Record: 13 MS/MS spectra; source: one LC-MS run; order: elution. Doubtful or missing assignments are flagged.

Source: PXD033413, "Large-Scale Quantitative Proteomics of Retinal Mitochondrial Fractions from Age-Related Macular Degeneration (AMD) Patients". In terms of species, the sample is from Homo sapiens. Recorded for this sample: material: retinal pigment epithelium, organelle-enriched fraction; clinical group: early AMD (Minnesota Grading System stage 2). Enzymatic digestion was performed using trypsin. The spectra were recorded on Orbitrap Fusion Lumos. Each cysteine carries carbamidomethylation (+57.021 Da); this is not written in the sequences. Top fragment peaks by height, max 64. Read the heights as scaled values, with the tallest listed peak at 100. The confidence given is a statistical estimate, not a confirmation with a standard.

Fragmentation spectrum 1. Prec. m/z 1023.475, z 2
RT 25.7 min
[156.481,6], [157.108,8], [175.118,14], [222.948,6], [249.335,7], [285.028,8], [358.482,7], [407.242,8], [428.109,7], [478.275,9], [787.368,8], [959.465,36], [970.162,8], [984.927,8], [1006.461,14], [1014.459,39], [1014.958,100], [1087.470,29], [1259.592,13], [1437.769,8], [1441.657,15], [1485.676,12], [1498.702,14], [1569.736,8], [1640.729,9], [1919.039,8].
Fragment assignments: 175.118 [y1 +R], 959.465 [y8], 1485.676 [y13], 787.368 [b7], 1087.470 [b10 +GQD], 157.108 [y1-H2O], 1014.459 [precursor-H2O++], 1014.958 [precursor-NH3++]
Proposed sequence: RPYGSPEGQDTMTHNSLR, probability 60%
Precursor neutral mass: 2044.935 Da

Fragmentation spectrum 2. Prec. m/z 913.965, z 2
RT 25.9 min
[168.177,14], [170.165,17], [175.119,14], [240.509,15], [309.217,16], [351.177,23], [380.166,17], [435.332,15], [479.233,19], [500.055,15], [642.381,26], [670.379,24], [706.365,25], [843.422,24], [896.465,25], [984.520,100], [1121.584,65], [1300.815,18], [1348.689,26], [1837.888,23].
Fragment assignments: 175.119 [y1 +R], 984.520 [y8], 1121.584 [y9 +H], 1348.689 [y11 +NI], 351.177 [b3 +NVH], 479.233 [b4 +Q], 706.365 [b6 +NI], 843.422 [b7 +H], 380.166 [int. HQN]
Proposed sequence: NVHQNIHPENQELVR, probability 90%
Modifications: none | Chemical formula: C77H123N27O25 | Matched intensity: 60% | Precursor neutral mass: 1825.915 Da | Order taken from the database: N1-H3, N5-I6, P8-V14

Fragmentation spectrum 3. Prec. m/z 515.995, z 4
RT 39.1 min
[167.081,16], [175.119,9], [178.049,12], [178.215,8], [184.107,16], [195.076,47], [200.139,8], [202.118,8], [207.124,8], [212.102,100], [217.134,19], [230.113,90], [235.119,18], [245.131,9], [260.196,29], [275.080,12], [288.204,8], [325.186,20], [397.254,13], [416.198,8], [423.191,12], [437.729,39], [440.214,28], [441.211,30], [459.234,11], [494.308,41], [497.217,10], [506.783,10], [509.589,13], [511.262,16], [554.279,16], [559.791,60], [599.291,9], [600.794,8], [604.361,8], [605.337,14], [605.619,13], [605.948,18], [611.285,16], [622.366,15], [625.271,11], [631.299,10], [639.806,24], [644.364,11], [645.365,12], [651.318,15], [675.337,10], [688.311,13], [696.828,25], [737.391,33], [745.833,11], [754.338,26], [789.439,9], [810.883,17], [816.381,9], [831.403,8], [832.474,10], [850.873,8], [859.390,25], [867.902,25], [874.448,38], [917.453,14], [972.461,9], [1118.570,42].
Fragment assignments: 260.196 [y2 +LK], 397.254 [y3 +H], 494.308 [y4 +P], 622.366 [y5 +Q], 737.391 [y6 +D], 874.448 [y7 +H], 437.729 [y7++], 511.262 [y8++ +F], 1118.570 [y9 +P], 559.791 [y9++], 639.806 [y10++ +C], 696.828 [y11++ +N], 754.338 [y12++ +D], 810.883 [y13++ +L], 867.902 [y14++ +N], 611.285 [y15+++ +P], 230.113 [b2 +TQ], 441.211 [b4 +PN], 605.337 [y5-NH3], 631.299 [y10-NH3++], 688.311 [y11-NH3++], 745.833 [y12-NH3++], 859.390 [y14-NH3++], 212.102 [b2-H2O], 423.191 [b4-H2O], 202.118 [a2], 207.124 [int. PH-CO], 235.119 [int. PH], 275.080 [int. NC], 325.186 [int. PNL], 440.214 [int. PNLD], 497.217 [int. PFHD], 625.271 [int. PFHDQ]
Proposed sequence: TQPNLDNCPFHDQPHLK, probability 99%
Modifications: only the fixed ones | Chemical formula: C89H133N27O28S | Matched intensity: 70% | Precursor neutral mass: 2059.951 Da | Order taken from the database: T1-Q2, L16-K17

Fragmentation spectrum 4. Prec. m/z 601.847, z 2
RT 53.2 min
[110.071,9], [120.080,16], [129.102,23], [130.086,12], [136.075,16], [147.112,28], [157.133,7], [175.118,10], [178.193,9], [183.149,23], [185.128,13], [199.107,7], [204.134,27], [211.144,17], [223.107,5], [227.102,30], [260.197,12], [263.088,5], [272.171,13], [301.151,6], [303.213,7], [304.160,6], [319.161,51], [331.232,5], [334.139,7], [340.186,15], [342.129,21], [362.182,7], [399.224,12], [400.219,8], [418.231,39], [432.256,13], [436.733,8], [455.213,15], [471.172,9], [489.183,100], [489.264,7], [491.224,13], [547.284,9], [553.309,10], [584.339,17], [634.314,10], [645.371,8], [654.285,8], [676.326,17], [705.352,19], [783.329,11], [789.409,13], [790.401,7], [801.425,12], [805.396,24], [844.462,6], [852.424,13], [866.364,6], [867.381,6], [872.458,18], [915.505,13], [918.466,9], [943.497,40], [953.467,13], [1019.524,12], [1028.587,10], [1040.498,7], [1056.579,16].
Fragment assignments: 147.112 [y1 +K], 260.197 [y2 +L], 331.232 [y3 +A], 553.309 [b5], 801.425 [b7 +TF], 872.458 [b8 +A], 436.733 [b8++], 943.497 [b9 +A], 1056.579 [b10 +L], 129.102 [y1-H2O], 130.086 [y1-NH3], 844.462 [a8], 915.505 [a9], 1028.587 [a10], 120.080 [immonium F]
Proposed sequence: RIPADTFAALK, probability 99%
Modifications: none | Chemical formula: C55H91N15O15 | Matched intensity: 24% | Precursor neutral mass: 1201.679 Da | Order taken from the database: R1-D5, T6-F7

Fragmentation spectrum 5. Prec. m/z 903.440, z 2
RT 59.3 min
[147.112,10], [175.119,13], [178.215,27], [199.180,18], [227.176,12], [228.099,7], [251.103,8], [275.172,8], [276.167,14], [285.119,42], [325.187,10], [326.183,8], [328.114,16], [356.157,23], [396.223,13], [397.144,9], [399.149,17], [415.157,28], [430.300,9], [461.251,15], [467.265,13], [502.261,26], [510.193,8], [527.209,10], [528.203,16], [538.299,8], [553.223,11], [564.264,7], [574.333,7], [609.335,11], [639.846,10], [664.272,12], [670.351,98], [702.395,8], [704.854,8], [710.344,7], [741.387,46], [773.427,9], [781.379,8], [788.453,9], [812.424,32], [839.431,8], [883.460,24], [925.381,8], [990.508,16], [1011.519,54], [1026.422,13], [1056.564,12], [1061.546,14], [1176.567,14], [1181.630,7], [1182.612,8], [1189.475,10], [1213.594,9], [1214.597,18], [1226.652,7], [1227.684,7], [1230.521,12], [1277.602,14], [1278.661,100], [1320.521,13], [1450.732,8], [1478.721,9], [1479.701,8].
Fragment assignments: 175.119 [y1 +R], 276.167 [y2 +T], 502.261 [y4 +PE], 670.351 [y6 +PA], 741.387 [y7 +A], 812.424 [y8 +A], 883.460 [y9 +A], 1011.519 [y11 +GA], 1181.630 [y13 +GL], 639.846 [y14++ +P], 1450.732 [y16 +GD], 228.099 [b3 +[Acetyl]-AGG], 285.119 [b4 +G], 356.157 [b5 +A], 528.203 [b7 +GD], 781.379 [y18-NH3++], 510.193 [b7-H2O], 664.272 [b9-H2O], 325.187 [int. PGLG], 396.223 [int. PGLGA]
Proposed sequence: [Acetyl]-AGGGAGDPGLGAAAAPAPETR, probability 99%
Modifications: acetylation on the N-terminus | Chemical formula: C75H120N24O28 | Matched intensity: 44% | Precursor neutral mass: 1804.865 Da | Order taken from the database: A1-G3, G6-D7, G9-L10, G11-A12, P16-A17, P18-E19
Probable second peptide in the scan: LITSNTDASDGDSVALVK, 2+, precursor 903.46. Ions: 147.112 [y1], 227.176 [b2], 430.300 [y4], 788.453 [y8], 990.508 [y10], 1061.546 [y11], 1176.567 [y12]

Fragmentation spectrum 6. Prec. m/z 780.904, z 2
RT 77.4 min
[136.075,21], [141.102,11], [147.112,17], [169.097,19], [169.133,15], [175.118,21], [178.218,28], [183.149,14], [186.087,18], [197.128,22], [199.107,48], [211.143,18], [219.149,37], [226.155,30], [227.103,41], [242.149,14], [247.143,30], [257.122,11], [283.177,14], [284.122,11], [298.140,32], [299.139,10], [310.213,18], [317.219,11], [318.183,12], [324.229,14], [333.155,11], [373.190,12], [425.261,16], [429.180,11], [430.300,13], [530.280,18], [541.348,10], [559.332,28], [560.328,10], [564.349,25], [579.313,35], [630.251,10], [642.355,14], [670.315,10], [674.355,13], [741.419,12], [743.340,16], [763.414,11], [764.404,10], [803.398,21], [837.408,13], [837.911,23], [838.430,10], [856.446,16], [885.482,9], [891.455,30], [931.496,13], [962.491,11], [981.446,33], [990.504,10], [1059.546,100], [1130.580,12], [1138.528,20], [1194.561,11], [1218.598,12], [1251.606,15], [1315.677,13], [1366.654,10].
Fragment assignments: 147.112 [y1 +K], 579.313 [y5], 891.455 [y8 +PSQ], 1138.528 [y10 +SC], 1251.606 [y11 +L], 197.128 [b2 +VP], 310.213 [b3 +L], 169.133 [a2]
Proposed sequence: VPLLSCPSQPFTSK, probability 90%
Modifications: only the fixed ones | Chemical formula: C70H113N17O21S | Matched intensity: 14% | Precursor neutral mass: 1559.793 Da | Order taken from the database: V1-P2, S5-C6, P7-Q9, P10-S13
Probable second peptide in the scan: VFANAPDSACVIGLK, 2+, precursor 781.40. Ions: 247.143 [b2], 317.219 [y3], 318.183 [b3], 430.300 [y4], 962.491 [y9], 1059.546 [y10], 1130.580 [y11]

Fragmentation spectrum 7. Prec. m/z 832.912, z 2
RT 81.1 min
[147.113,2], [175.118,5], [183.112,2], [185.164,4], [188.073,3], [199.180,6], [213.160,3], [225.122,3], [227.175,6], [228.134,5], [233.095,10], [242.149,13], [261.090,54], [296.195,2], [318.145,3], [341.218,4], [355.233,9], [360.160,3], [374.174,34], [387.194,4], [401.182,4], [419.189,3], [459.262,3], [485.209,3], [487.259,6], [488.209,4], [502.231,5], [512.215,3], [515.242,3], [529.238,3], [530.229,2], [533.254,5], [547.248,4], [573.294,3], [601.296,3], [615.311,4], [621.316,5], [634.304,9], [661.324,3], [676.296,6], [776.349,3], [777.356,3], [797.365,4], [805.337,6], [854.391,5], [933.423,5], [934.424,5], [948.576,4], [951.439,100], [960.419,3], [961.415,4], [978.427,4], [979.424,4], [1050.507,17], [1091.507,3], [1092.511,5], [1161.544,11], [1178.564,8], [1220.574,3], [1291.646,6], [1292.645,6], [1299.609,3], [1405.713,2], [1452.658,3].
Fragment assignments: 147.113 [y1 +K], 533.254 [y4 +QEE], 634.304 [y5 +T], 797.365 [y6 +Y], 854.391 [y7 +G], 951.439 [y8 +P], 1050.507 [y9 +V], 1178.564 [y10 +Q], 1291.646 [y11 +I], 261.090 [b2 +ME], 374.174 [b3 +I], 487.259 [b4 +I], 615.311 [b5 +Q], 515.242 [y4-H2O], 933.423 [y8-H2O], 1161.544 [y10-NH3], 233.095 [a2], 459.262 [a4], 199.180 [int. II-CO], 227.175 [int. II], 228.134 [int. QV], 242.149 [int. IQ], 318.145 [int. PGY], 341.218 [int. IQV], 355.233 [int. IIQ], 419.189 [int. PGYT], 547.248 [int. PGYTQ], 676.296 [int. PGYTQE], 934.424 [y8-H2O isotope], 1292.645 [y11 isotope]
Proposed sequence: MEIIQVPGYTQEEK, probability 99%
Modifications: none | Chemical formula: C73H117N17O25S | Matched intensity: 76% | Precursor neutral mass: 1663.809 Da | Order taken from the database: M1-E2, Q11-E13

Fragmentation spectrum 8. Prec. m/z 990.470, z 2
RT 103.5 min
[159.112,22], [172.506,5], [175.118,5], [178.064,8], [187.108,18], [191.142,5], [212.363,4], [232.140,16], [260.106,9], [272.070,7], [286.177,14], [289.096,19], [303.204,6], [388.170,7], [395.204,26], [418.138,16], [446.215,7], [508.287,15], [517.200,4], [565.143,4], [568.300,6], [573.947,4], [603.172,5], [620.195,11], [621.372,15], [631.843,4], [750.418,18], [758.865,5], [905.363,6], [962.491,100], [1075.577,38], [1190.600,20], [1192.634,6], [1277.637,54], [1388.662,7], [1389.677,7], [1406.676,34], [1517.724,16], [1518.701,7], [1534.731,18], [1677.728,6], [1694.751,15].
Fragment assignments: 175.118 [y1 +R], 232.140 [y2 +G], 395.204 [y3 +Y], 508.287 [y4 +L], 621.372 [y5 +L], 750.418 [y6 +E], 962.491 [y8 +PD], 1075.577 [y9 +L], 1190.600 [y10 +D], 1277.637 [y11 +S], 1406.676 [y12 +E], 1534.731 [y13 +Q], 1694.751 [y14 +C], 187.108 [b2 +SV], 286.177 [b3 +V], 905.363 [b8], 1388.662 [y12-H2O], 1517.724 [y13-NH3], 758.865 [y13-H2O++], 1677.728 [y14-NH3], 159.112 [a2], 260.106 [int. VC], 289.096 [int. CQ], 418.138 [int. CQE], 568.300 [int. PDELL], 1389.677 [y12-H2O isotope]
Proposed sequence: SVVCQESDLPDELLYGR, probability 99%
Modifications: only the fixed ones | Chemical formula: C84H134N22O31S | Matched intensity: 85% | Precursor neutral mass: 1978.925 Da | Order taken from the database: S1-V2, P10-D11

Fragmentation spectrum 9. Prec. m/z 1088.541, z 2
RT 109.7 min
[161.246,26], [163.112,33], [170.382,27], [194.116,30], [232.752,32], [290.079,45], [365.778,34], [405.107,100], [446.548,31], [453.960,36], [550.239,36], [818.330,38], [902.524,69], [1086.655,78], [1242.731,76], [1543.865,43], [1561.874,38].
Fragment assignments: 902.524 [y9], 1086.655 [y11 +AL], 1242.731 [y13 +GV], 1543.865 [y16 +TAE], 290.079 [b2 +CE], 405.107 [b3 +D]
Proposed sequence: CEDVETAEGVALTVTGVAQVK, probability 90%
Modifications: only the fixed ones | Chemical formula: C91H154N24O35S | Matched intensity: 53% | Precursor neutral mass: 2175.067 Da | Order taken from the database: C1-E2, V4-E5, T6-E8, G9-V10, A11-L12, T13-K21

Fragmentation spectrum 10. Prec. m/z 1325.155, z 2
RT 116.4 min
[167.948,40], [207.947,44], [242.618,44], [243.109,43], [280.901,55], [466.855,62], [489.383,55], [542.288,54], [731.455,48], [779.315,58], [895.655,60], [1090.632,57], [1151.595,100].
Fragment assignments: 1151.595 [y10], 542.288 [b5]
Proposed sequence: SIQNVPESSGAVETVPAFQEITSMK, probability 60%
Precursor neutral mass: 2648.295 Da

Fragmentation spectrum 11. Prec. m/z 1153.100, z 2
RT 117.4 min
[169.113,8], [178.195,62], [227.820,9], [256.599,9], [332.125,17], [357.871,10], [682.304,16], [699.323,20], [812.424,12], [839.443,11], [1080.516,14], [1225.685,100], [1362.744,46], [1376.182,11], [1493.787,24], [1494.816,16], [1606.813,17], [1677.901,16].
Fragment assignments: 1225.685 [y12], 1362.744 [y13 +H], 1493.787 [y14 +M], 1677.901 [y16 +AL], 839.443 [y16++], 699.323 [b7], 812.424 [b8 +L], 1080.516 [b10 +MH], 682.304 [b7-NH3]
Proposed sequence: NDLDAVALMHPDGSAVVVVLNR, probability 60%
Precursor neutral mass: 2304.185 Da

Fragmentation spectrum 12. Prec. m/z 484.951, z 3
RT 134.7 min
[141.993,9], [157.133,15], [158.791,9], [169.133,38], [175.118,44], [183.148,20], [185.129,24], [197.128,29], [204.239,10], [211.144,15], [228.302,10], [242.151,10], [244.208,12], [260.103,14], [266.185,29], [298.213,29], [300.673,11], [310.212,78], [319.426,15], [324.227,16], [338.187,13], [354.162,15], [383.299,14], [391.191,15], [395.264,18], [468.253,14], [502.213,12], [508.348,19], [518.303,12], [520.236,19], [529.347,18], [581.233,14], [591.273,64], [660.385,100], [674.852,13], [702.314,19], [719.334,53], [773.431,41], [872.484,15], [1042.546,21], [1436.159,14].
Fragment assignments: 175.118 [y1 +R], 391.191 [y3 +TD], 520.236 [y4 +E], 591.273 [y5 +A], 719.334 [y6 +Q], 1042.546 [y9 +PLL], 185.129 [b2 +IA], 298.213 [b3 +L], 508.348 [b5 +LP], 157.133 [a2], 324.227 [int. LLP], 395.264 [int. ALLP]
Proposed sequence: IALLPLLQAETDR, probability 99%
Modifications: none | Chemical formula: C65H113N17O20 | Matched intensity: 35% | Precursor neutral mass: 1451.831 Da | Order taken from the database: I1-A2, T11-D12

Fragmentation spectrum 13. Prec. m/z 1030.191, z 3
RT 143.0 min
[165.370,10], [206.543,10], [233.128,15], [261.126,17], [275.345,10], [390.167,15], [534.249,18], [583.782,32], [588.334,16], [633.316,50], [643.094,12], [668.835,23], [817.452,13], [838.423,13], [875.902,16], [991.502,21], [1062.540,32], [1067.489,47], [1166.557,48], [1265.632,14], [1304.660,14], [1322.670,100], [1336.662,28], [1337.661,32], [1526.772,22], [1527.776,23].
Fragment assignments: 817.452 [y8], 991.502 [y10 +SS], 1062.540 [y11 +A], 1322.670 [y13 +PY], 1526.772 [y15 +GF], 838.423 [b7], 1067.489 [b9 +ND], 1166.557 [b10 +V], 1265.632 [b11 +V], 1336.662 [b12 +A], 1304.660 [y13-H2O], 233.128 [int. PY-CO], 261.126 [int. PY], 1337.661 [b12 isotope], 1527.776 [y15 isotope]
Proposed sequence: IPQCPLENDVVALLGFPYASSGENTGIVK, probability 85%; else PIQCPLENDVVALLGFPYASSGENTGIVK, probability 5%
Modifications: only the fixed ones | Chemical formula: C138H218N34O44S | Matched intensity: 68% | Precursor neutral mass: 3087.551 Da | Order taken from the database: I1-E7, N8-D9, G15-F16, P17-Y18, G22-K29